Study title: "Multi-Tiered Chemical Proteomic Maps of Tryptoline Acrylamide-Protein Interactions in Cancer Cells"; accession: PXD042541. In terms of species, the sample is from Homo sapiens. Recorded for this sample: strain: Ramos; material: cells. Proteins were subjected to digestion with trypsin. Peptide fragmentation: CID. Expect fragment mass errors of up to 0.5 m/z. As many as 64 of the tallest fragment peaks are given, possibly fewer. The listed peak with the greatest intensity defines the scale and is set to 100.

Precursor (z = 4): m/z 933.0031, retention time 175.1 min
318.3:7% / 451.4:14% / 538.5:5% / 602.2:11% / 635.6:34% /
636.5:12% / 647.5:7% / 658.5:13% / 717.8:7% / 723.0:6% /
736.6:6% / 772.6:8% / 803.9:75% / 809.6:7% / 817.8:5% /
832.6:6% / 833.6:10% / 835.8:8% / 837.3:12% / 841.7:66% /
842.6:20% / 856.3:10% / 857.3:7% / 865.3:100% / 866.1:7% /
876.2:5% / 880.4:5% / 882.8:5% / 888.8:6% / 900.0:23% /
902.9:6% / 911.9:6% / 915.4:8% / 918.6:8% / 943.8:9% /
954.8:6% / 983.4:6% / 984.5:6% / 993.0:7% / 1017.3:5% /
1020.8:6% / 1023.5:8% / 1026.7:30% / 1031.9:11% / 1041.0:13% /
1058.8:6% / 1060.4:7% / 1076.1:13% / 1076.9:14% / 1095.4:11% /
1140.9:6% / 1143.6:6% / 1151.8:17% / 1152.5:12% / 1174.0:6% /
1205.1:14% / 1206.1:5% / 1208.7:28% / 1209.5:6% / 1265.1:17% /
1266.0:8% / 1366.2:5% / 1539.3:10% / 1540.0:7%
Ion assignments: y1 at 451.4; y2 at 538.5; y3 at 635.6; y3++ at 318.3; y4 at 736.6; y12++ at 835.8; y13++ at 900.0; b5 at 832.6; b16++ at 1095.4; b17++ at 1151.8; b19++ at 1265.1; y5 or b12++ at 837.3; y3 isotope at 636.5
Sequence: [+304.2071]-DIVSIQELIEVEEEEEILLNSYTTPSK[+304.2071] - good, 90%
Modifications: a TMTpro tag on the N-terminus and a TMTpro tag on K27 | Chemical formula: C153[13C]14H272N32[15N]4O58 | Theoretical neutral mass: 3727.9792 Da | Bond coverage: 10 of 26 | Protein: DNA polymerase alpha subunit B (POLA2, Q14181) | Residues: 92-118 | Species: Homo sapiens | Precursor neutral mass: 3727.983 Da